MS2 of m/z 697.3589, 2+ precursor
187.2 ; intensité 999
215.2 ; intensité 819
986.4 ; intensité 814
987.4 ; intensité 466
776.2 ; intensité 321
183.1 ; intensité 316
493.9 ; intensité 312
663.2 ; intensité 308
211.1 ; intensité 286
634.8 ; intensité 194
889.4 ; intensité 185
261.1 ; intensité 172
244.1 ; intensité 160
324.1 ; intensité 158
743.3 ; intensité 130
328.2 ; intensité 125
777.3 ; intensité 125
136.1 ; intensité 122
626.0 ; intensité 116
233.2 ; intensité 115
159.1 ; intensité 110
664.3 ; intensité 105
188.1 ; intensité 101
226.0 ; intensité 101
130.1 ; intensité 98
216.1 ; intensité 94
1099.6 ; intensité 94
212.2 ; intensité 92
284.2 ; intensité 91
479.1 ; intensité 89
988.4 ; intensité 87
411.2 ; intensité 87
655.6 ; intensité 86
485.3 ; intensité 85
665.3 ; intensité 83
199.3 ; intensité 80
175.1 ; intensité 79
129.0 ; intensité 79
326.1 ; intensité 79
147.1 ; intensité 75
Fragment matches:
147.1,y1 +K
244.1,y2 +P
663.2,y6
776.2,y7 +I
889.4,y8 +L
986.4,y9 +P
493.9,y9++
1099.6,y10 +I
129.0,y1-H2O
226.0,y2-H2O
328.2,y3-NH3
664.3,y6 13C
777.3,y7 13C
987.4,y9 13C
ID: T(+79.97)IIPLISQCTPK
Reliability: 0.95
Calculated mass: 1392.7088 Da | Precursor error: -4.0 ppm | Share of listed intensity explained: 41% | Cleavages seen: 7 of 11 | Protein: Malate dehydrogenase, mitochondrial (Mdh2, P08249) | Position in protein: 204-215 | Species: Mus musculus | Order taken from the database: T1-I2, S7-T10

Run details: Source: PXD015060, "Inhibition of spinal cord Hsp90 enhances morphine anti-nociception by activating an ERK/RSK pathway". The sample material stems from Mus musculus. Recorded for this sample: material: spinal cord lysate; extract: SDS-PAGE gel slice, in-gel trypsin digest. Note that the instrument was Orbitrap Fusion Lumos. Expect fragment mass errors of up to 0.5 m/z.